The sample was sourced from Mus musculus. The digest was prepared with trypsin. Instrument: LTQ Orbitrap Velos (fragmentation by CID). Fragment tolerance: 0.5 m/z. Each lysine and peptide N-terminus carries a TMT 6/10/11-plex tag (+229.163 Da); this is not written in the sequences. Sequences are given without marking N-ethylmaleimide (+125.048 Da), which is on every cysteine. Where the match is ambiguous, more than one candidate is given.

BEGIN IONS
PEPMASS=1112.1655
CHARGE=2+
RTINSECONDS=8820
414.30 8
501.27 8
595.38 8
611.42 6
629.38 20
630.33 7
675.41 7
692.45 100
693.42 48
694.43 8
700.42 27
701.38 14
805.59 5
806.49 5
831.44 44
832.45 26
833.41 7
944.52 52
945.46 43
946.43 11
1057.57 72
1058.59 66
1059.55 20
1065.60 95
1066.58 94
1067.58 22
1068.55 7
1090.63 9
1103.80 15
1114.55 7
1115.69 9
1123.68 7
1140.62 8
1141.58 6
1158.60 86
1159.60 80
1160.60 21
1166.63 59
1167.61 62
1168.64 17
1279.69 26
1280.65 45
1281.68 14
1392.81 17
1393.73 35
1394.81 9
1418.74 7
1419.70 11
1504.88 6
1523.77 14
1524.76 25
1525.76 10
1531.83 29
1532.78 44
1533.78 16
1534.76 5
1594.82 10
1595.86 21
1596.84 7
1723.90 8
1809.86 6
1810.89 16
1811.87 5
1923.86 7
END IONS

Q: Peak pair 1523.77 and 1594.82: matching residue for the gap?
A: It works out to 71.05, which fits alanine (A) (residue mass 71.04).

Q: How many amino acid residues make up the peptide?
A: Length: 18 residues.

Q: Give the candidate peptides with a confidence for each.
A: ALSQAMLLTPYLPPPLLR
Estimated confidence: 0.99
Close rivals: none

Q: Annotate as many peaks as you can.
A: 692.45 y6, 1065.60 y9, 1158.60 b9, 1057.57 b8, 1166.63 y10, 944.52 b7, 693.42 y6 M+1, 831.44 b6, 1531.83 b12, 700.42 b5, 1279.69 y11, 832.45 b6 M+1, 629.38 b4, 1392.81 y12, 701.38 b5 M+1, 1523.77 y13, 1594.82 y14, 595.38 y5, 1140.62 b9-18, 414.30 b2, 501.27 b3, 675.41 y6-17, 1418.74 b11, 630.33 b4 M+1, 611.42 b4-18, 1809.86 y16, 805.59 y7

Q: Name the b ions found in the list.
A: b2, b3, b4, b5, b6, b7, b8, b9, b11 and b12.